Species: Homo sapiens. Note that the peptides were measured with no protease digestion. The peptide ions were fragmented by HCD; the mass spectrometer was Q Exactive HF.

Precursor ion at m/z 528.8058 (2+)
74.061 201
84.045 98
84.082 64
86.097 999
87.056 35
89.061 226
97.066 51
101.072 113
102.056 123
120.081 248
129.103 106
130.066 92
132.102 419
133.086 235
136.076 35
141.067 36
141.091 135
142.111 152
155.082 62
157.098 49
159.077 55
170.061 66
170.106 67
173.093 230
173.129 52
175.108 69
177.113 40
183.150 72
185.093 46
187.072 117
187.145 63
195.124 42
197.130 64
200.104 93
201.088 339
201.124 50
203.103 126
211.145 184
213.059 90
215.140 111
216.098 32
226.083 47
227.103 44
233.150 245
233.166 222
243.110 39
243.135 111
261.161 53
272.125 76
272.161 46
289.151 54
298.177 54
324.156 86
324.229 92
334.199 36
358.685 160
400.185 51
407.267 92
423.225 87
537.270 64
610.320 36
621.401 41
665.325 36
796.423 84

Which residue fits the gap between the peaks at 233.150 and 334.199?
A difference of 101.049 is observed; it matches threonine (T), residue mass 101.048.

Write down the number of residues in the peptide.
Peptide length = 10 residues.

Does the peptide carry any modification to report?
No, nothing to report.

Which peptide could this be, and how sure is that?
AEAQPLLTTL [0.99]

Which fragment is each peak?
* 74.061 = immonium T
* 84.045 = immonium E-H2O
* 86.097 = immonium L/I
* 101.072 = immonium Q
* 102.056 = immonium E
* 132.102 = y1
* 173.093 = a2
* 201.088 = b2
* 215.140 = y2-H2O
* 233.150 = y2
* 272.125 = b3
* 324.229 = internal PLL
* 334.199 = y3
* 400.185 = b4
* 610.320 = b6